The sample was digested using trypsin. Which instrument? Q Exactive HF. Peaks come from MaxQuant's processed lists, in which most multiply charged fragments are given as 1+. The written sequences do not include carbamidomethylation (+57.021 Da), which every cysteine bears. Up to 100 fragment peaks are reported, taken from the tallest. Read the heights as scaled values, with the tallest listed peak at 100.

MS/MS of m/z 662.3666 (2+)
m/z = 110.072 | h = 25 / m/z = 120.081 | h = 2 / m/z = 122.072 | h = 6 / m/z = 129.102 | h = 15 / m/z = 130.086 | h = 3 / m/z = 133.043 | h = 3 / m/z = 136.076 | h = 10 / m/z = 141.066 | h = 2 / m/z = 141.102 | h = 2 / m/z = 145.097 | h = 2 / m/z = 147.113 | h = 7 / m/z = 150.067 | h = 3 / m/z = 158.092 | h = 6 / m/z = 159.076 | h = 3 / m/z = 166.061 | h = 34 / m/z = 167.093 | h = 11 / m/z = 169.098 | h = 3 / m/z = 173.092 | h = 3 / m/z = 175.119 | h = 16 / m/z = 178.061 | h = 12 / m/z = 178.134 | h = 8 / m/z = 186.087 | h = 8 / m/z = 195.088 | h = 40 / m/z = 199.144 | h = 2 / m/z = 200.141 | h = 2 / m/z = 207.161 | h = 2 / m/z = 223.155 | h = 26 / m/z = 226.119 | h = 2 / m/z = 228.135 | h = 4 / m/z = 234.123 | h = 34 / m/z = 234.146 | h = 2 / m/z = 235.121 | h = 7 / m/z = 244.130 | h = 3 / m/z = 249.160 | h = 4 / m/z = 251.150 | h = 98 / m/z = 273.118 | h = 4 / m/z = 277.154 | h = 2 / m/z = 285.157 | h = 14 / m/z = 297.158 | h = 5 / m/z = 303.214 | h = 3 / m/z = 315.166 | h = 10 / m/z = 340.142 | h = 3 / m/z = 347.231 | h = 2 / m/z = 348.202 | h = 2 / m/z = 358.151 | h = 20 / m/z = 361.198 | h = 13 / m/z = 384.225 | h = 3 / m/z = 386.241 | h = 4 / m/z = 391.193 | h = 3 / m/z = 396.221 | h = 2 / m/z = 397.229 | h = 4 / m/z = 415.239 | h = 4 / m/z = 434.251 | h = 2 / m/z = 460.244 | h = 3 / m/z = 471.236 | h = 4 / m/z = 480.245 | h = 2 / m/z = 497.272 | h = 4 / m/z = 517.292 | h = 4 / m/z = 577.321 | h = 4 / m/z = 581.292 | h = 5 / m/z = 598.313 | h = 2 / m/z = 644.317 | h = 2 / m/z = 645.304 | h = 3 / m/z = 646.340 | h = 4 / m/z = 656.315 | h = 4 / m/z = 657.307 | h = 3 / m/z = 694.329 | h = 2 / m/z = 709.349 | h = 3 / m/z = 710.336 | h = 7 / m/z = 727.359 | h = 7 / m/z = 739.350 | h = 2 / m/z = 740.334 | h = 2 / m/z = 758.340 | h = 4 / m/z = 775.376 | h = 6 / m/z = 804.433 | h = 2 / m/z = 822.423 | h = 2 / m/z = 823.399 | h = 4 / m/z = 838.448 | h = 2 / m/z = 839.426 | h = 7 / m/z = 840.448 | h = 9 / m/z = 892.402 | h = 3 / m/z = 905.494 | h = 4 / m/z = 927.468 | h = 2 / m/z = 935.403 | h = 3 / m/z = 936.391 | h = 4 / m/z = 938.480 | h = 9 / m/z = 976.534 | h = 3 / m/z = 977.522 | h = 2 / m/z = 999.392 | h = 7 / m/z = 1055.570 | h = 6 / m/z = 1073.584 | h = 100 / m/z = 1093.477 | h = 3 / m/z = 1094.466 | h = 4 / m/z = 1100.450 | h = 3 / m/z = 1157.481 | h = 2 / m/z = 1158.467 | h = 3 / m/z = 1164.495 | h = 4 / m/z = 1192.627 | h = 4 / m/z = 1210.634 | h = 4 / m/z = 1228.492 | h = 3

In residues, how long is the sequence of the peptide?
Residues: 12.

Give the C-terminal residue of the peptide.
Lysine, symbol K.

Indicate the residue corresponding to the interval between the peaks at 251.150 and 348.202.
Gap: 97.052 | Match: proline (P) | Residue mass: 97.053

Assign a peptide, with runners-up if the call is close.
LHPATNLTELSK (secure, 99%)

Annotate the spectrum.
1073.584 -> y10, 251.150 -> b2, 223.155 -> a2, 110.072 -> H immonium, 129.102 -> y1-H2O, 147.113 -> y1, 1055.570 -> y10-H2O, 1192.627 -> y11-H2O, 905.494 -> y8, 497.272 -> internal PATNL, 1210.634 -> y11, 577.321 -> y5, 130.086 -> y1-NH3, 976.534 -> y9, 347.231 -> y3, 977.522 -> b9, 234.146 -> y2, 804.433 -> y7, 348.202 -> b3, 480.245 -> b9-H2O 2+